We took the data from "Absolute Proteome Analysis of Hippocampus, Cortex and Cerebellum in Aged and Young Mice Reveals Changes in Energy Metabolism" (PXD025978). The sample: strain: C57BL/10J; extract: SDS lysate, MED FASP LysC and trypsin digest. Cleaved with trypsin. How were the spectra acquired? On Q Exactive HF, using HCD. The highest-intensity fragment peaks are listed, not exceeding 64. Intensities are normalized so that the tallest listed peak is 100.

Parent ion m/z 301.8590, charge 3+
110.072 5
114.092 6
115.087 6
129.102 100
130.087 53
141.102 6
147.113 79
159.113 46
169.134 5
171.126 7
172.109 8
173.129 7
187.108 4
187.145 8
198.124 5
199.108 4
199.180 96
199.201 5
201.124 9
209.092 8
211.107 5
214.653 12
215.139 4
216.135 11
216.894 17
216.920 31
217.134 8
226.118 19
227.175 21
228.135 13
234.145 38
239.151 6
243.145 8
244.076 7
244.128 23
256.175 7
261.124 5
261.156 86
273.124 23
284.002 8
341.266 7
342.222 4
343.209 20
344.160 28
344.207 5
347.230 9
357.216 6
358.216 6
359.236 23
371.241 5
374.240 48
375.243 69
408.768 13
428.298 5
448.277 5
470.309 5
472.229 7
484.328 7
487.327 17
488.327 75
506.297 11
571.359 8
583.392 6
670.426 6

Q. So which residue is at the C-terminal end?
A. K, that is, lysine.

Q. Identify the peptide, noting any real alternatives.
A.
#1 SVRITLSK - very strong

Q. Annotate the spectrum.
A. 129.102 (y1-H2O) | 147.113 (y1) | 130.087 (y1-NH3) | 159.113 (a2) | 234.145 (y2) | 359.236 (y6++) | 343.209 (b3) | 408.768 (y7++) | 216.135 (y2-H2O) | 347.230 (y3) | 172.109 (b3++) | 484.328 (int(RITL)) | 670.426 (b6) | 470.309 (int(VRIT)) | 448.277 (y4) | 371.241 (int(RIT)) | 187.108 (b2)

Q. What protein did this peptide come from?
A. Polypyrimidine tract-binding protein 1 (Ptbp1, P17225), residues 427 to 434.

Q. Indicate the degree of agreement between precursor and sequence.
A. A theoretical m/z of 301.8589 puts the error at +0.3 ppm.